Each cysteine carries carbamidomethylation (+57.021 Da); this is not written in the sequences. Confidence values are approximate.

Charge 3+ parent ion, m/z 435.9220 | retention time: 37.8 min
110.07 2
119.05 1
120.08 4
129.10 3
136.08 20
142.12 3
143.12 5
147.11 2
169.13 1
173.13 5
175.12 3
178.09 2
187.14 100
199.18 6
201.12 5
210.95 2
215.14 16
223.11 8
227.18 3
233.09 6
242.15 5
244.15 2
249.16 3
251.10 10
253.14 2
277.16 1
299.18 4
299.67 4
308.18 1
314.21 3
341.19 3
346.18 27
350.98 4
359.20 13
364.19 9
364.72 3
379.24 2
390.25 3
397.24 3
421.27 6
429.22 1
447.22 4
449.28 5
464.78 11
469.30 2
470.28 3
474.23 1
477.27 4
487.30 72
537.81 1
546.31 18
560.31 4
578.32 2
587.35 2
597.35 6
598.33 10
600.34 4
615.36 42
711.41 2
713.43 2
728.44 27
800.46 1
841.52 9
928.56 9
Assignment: TLYSLIQPSRK
Match probability: 99%
Precursor error: -0.8 ppm; Bonds covered: 8 of 10; Organism: Homo sapiens; Observed mass: 1304.744 Da; Order taken from the database: T1-L2, S9-R10
What each peak is: 129.10 y1-H2O; 136.08 immonium Y; 147.11 y1; 173.13 internal-SL-CO; 187.14 a2; 199.18 internal-LI-CO; 201.12 internal-SL; 215.14 b2; 223.11 internal-YS-CO; 227.18 internal-LI; 233.09 internal-YS-H2O; 242.15 internal-IQ; 244.15 y4++; 249.16 internal-LY-CO; 251.10 internal-YS; 277.16 internal-LY; 299.18 y5-H2O++; 299.67 y5-NH3++; 308.18 y5++; 314.21 internal-SLI; 341.19 internal-PSR; 346.18 internal-LYS-H2O; 364.19 internal-LYS; 364.72 y6++; 390.25 y3; 421.27 y7++; 447.22 b4-H2O; 464.78 y8++; 477.27 internal-LYSL; 487.30 y4; 546.31 y9++; 560.31 b5-H2O; 578.32 b5; 597.35 y5-H2O; 598.33 y5-NH3; 615.36 y5; 711.41 y6-NH3; 728.44 y6; 841.52 y7; 928.56 y8

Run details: Sample from Homo sapiens. Fragmentation mode: HCD.